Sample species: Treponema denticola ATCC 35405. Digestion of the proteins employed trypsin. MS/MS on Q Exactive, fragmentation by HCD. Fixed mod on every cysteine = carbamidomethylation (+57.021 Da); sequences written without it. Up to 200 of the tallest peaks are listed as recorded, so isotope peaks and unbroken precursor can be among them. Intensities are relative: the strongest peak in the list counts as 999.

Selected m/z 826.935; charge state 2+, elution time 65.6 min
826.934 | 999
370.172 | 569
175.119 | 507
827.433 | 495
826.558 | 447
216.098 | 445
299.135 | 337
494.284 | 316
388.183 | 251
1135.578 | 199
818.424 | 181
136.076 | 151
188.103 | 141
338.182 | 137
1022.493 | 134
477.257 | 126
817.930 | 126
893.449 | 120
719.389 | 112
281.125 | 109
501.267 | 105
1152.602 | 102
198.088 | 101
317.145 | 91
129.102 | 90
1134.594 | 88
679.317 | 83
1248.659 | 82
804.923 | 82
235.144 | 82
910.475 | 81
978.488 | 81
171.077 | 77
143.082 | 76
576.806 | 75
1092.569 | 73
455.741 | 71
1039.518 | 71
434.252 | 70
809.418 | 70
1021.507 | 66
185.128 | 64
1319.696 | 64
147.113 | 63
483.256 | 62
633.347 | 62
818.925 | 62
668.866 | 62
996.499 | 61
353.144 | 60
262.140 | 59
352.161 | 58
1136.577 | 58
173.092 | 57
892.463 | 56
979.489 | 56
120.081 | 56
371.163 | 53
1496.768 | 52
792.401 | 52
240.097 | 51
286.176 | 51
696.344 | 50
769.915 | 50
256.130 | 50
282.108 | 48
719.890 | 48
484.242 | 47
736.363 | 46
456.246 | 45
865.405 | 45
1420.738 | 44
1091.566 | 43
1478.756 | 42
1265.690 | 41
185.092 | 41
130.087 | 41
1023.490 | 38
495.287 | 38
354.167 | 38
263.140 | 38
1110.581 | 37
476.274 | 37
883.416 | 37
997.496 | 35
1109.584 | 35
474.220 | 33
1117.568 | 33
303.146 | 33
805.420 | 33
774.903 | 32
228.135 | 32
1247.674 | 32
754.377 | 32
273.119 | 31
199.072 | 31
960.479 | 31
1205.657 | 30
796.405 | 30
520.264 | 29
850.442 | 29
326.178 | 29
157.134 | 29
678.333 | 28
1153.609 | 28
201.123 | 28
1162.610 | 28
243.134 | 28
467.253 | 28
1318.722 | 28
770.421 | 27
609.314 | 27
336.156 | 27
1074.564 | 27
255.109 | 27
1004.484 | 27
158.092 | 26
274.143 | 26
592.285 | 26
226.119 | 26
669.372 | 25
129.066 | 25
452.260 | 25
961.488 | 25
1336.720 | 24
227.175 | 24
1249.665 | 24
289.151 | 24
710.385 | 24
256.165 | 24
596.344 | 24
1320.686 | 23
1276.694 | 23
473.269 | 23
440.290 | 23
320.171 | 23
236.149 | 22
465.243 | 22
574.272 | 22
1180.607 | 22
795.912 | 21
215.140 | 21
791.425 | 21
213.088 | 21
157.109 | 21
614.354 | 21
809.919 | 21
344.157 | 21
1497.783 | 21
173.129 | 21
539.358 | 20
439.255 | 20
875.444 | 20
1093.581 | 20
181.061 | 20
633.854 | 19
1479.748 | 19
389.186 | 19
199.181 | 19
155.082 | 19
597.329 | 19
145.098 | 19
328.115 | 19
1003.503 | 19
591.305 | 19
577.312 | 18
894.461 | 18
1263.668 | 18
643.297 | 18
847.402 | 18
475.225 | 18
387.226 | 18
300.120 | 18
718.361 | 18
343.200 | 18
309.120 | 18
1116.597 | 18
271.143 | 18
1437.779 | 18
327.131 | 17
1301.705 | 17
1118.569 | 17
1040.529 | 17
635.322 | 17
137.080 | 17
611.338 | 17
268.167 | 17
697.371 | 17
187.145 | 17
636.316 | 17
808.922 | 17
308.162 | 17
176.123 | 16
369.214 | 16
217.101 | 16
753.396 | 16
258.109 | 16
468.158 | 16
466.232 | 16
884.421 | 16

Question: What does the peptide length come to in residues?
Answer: A total of 14 residues.

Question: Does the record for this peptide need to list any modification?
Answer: Negative.

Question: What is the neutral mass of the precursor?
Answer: 1651.855 Da, the result of (m/z minus 1.00728) times 2.

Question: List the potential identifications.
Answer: NTTAILETISDYRR (99%)

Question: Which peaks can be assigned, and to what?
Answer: immonium Y (136.076) | immonium Y iso1 (137.080) | internal TA-CO (145.098) | internal TA-H2O (155.082) | y1-H2O (157.109) | internal AI-CO (157.134) | y1-NH3 (158.092) | internal TA (173.092) | internal IS-CO (173.129) | y1 (175.119) | y1 iso1 (176.123) | internal AI (185.128) | internal TI-CO (187.145) | a2 (188.103) | b2-H2O (198.088) | b2-NH3 (199.072) | internal IL-CO (199.181) | internal IS (201.123) | internal TI (215.140) | b2 (216.098) | b2 iso1 (217.101) | internal IL (227.175) | internal LE (243.134) | internal TTA-H2O (256.130) | internal TAI-H2O (268.167) | internal TTA (274.143) | internal TAI (286.176) | a3 (289.151) | b3-H2O (299.135) | b3-NH3 (300.120) | b3 (317.145) | internal YR (320.171) | b4-H2O (370.172) | internal TTAI (387.226) | b4 (388.183) | b4 iso1 (389.186) | y7++ (455.741) | y7++ iso1 (456.246) | a5 (473.269) | y3-H2O (476.274) | y3-NH3 (477.257) | b5-H2O (483.256) | b5-NH3 (484.242) | y3 (494.284) | y3 iso1 (495.287) | b5 (501.267) | y8++ (520.264) | y9++ (576.806) | y9++ iso1 (577.312) | y4-H2O (591.305) | y4-NH3 (592.285) | b6-H2O (596.344) | b6-NH3 (597.329) | y4 (609.314) | b6 (614.354) | y10++ (633.347) | y10++ iso1 (633.854) | y11++ (668.866) | y11++ iso1 (669.372) | y5-H2O (678.333) | y5-NH3 (679.317) | y5 (696.344) | y12-H2O++ (710.385) | y12++ (719.389) | y12++ iso1 (719.890) | y13++ (769.915) | y13++ iso1 (770.421) | y6-NH3 (792.401) | precursor-H2O++ (817.930) | precursor-NH3++ (818.424) | precursor-NH3++ iso1 (818.925) | precursor++ (826.934) | precursor++ iso1 (827.433) | y7-H2O (892.463) | y7-NH3 (893.449) | y7 (910.475) | y8-H2O (1021.507) | y8-NH3 (1022.493) | y8-NH3 iso1 (1023.490) | y8 (1039.518) | y8 iso1 (1040.529) | y9-H2O (1134.594) | y9-NH3 (1135.578) | y9-NH3 iso1 (1136.577) | y9 (1152.602) | y9 iso1 (1153.609) | y10-H2O (1247.674) | y10-NH3 (1248.659) | y10-NH3 iso1 (1249.665) | y10 (1265.690) | y11-H2O (1318.722) | y11-NH3 (1319.696) | y11 (1336.720) | y12-NH3 (1420.738) | y12 (1437.779) | b13 (1478.756) | b13 iso1 (1479.748)

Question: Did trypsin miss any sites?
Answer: Yes; the enzyme missed 1, after R13.